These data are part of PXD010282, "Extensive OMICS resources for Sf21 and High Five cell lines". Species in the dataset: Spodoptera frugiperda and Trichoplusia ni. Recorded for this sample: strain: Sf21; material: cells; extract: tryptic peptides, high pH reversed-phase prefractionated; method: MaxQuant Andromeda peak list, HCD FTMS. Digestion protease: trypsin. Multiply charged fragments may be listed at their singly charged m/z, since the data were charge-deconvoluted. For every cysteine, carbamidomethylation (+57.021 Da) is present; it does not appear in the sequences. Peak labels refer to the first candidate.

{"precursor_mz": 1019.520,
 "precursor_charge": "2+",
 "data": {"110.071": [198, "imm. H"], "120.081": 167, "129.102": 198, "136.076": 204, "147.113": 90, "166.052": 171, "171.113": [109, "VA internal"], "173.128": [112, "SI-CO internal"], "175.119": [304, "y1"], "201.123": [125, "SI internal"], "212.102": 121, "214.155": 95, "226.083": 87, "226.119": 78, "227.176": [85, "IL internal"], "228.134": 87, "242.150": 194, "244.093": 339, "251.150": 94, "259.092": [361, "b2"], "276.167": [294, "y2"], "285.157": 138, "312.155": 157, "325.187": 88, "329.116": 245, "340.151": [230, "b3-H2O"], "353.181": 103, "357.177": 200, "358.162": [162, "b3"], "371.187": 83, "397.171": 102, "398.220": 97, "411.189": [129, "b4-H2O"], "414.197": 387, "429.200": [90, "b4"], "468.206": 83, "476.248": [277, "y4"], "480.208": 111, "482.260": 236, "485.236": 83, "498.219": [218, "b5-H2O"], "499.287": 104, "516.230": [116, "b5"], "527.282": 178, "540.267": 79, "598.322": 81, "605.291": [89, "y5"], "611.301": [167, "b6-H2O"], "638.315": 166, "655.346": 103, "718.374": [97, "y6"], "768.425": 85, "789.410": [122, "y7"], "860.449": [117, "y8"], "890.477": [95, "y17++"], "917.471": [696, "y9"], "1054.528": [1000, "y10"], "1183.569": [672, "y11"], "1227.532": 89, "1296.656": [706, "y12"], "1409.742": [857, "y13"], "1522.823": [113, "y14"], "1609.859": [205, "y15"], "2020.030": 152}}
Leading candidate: EEVASILLEHGAAIEAETR
Conf.: 90%
Elemental formula: C87H144N24O32
Bond coverage: 16 of 18
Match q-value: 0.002
Stretches of unproven order: A16-E17